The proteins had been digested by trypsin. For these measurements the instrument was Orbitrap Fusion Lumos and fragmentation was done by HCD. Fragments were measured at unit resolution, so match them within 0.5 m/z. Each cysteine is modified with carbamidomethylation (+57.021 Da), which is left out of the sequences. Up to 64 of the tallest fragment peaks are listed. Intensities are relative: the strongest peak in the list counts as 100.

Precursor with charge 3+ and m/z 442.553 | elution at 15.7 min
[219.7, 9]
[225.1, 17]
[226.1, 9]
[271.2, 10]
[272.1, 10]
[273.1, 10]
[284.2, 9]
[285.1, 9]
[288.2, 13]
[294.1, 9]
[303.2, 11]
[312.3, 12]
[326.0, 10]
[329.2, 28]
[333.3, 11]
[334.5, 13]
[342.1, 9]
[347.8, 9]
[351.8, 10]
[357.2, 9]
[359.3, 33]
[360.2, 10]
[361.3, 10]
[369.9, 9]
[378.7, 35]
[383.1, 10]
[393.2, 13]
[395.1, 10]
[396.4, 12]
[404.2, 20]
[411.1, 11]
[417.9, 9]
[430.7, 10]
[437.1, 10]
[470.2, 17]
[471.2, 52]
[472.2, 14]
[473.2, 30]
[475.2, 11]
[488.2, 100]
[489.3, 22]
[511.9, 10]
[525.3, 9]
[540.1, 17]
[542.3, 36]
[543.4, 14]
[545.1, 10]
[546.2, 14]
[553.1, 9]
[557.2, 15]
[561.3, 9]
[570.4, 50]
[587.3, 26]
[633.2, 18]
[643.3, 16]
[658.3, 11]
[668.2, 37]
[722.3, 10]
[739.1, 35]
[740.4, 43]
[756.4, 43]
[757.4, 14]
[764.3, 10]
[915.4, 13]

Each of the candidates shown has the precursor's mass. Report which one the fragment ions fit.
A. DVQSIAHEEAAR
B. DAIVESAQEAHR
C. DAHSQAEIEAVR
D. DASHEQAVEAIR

Pick D, DASHEQAVEAIR.

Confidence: 99%
Explained peaks: 288.2 = y2; 334.5 = b6^2; 342.1 = y3-NH3; 359.3 = y3; 360.2 = y3 13C; 383.1 = a4; 411.1 = b4; 470.2 = y4-H2O; 471.2 = y4-NH3; 472.2 = y4-NH3 13C; 488.2 = y4; 489.3 = y4 13C; 540.1 = b5; 570.4 = y10^2; 587.3 = y5; 658.3 = y6; 668.2 = b6; 915.4 = y8